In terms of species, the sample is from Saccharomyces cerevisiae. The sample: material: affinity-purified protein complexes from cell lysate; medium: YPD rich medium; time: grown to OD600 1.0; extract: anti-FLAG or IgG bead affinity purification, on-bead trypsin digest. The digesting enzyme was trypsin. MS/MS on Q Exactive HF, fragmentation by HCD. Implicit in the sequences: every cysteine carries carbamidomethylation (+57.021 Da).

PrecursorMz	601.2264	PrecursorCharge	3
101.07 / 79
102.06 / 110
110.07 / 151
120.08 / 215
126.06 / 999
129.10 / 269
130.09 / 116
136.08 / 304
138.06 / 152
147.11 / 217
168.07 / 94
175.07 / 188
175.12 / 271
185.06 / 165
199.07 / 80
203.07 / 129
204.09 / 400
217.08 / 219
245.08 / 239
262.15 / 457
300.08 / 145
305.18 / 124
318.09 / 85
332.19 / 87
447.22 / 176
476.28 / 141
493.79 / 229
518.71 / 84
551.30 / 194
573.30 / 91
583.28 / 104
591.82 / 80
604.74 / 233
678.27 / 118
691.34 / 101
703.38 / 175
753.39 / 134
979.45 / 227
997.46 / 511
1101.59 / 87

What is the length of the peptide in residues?
The peptide has 16 residues.

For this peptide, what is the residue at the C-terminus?
The residue is arginine (R).

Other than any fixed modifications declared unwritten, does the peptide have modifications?
Modifications to report: none.

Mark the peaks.
175.12 = y1 | 262.15 = y2 | 691.34 = y6 | 518.71 = y9 2+ | 604.74 = y11 2+ | 678.27 = y12 2+ | 203.07 = b2 | 318.09 = b3 | 185.06 = b2-H2O | 300.08 = b3-H2O | 175.07 = a2 | 102.06 = immonium E | 120.08 = immonium F

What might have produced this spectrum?
DSDEFGDDDDGEKDSR
Confidence: 0.99
Alternatives: -

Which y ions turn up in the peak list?
y1, y2, y6, y9, y11 and y12.

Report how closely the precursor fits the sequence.
Theoretical m/z = 601.2259, thus error = +0.9 ppm.